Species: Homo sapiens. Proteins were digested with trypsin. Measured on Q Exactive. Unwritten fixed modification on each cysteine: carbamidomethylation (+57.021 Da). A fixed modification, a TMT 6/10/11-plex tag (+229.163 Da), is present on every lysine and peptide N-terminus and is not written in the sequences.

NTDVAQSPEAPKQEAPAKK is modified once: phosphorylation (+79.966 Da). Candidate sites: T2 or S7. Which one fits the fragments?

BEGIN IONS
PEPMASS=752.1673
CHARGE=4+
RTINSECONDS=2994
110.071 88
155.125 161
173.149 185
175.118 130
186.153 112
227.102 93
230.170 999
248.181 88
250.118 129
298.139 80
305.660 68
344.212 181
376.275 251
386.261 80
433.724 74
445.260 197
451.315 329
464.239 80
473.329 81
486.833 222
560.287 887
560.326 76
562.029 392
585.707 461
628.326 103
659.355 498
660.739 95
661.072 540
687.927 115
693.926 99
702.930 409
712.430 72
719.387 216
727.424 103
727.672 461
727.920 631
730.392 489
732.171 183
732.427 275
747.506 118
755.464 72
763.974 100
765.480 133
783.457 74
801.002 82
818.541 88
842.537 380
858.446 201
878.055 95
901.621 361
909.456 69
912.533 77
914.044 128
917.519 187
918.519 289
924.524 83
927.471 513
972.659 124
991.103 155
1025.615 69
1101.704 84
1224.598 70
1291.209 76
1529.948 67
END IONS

When tested against b3 at 560.287, b4 at 659.355 and b5 at 730.392, the placement at S7 holds and the placement at T2 does not. It is on S7, making the peptide NTDVAQS[+79.9663]PEAPKQEAPAKK.

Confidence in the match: 0.99
Fragment annotation: 230.17 -> tag ion | 560.29 -> b3 | 727.92 -> precursor-H3PO4++++ isotope | 661.07 -> y12+++ | 927.47 -> b7-H3PO4 | 659.36 -> b4 | 730.39 -> b5 | 727.67 -> precursor-H3PO4++++ | 585.71 -> y10+++ | 562.03 -> y9+++ | 842.54 -> y9++ | 901.62 -> y4 | 451.32 -> y4++ | 376.28 -> y1 | 486.83 -> y5++ | 858.45 -> b6 | 445.26 -> b2 | 344.21 -> b1 | 991.10 -> y12++ | 972.66 -> y5 | 878.06 -> y10++ | 227.10 -> internal PE | 1101.70 -> y6 | 298.14 -> internal PEA | 783.46 -> internal PKQEA | 1224.60 -> b10-H3PO4 | 1025.62 -> y13-H3PO4++